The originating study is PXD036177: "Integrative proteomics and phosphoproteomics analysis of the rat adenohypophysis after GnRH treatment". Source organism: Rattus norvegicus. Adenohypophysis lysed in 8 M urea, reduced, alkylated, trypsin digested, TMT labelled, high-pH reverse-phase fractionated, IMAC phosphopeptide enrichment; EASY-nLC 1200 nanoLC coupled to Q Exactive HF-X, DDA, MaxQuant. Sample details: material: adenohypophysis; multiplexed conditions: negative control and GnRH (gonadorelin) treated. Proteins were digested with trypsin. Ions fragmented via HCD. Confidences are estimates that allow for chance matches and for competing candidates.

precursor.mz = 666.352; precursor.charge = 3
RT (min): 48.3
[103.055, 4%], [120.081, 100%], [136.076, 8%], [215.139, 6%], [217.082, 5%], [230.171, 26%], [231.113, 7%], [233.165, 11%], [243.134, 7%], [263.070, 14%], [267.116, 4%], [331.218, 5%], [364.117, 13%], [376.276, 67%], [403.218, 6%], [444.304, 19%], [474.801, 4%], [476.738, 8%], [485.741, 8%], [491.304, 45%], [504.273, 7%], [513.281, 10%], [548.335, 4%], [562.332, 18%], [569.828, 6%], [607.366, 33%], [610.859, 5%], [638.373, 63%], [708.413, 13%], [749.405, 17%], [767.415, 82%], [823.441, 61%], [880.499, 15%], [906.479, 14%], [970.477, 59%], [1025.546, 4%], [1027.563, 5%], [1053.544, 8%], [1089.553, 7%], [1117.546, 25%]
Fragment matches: 376.276 (y1 +K(tmt)) | 491.304 (y2 +D) | 638.373 (y3 +F) | 767.415 (y4 +E) | 880.499 (y5 +I) | 1027.563 (y6 +F) | 331.218 (b1 +(tmt)-T) | 444.304 (b2 +L) | 607.366 (b3 +Y) | 708.413 (b4 +T) | 823.441 (b5 +D) | 970.477 (b6 +M(ox)) | 1117.546 (b7 +F) | 749.405 (y4-H2O) | 906.479 (b6-CH4SO) | 1053.544 (b7-CH4SO) | 1089.553 (a7) | 215.139 (int IE-CO) | 217.082 (int TD) | 243.134 (int IE) | 263.070 (int DM(ox)) | 364.117 (int TDM(ox)) | 120.081 (immonium F) | 136.076 (immonium Y) | 230.171 (whole tag)
Sequences that fit: {"(tmt)-TLYTDM(ox)FIEFDK(tmt)": "99%"}
PTMs: a TMT 6/10/11-plex tag on the N-terminus, oxidation on M6 and a TMT 6/10/11-plex tag on K12 | Explained intensity: 87% | Cleavages seen: 11 of 11 | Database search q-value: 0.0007 | Specificity: one end was not made by the enzyme | Order not shown by the fragments: none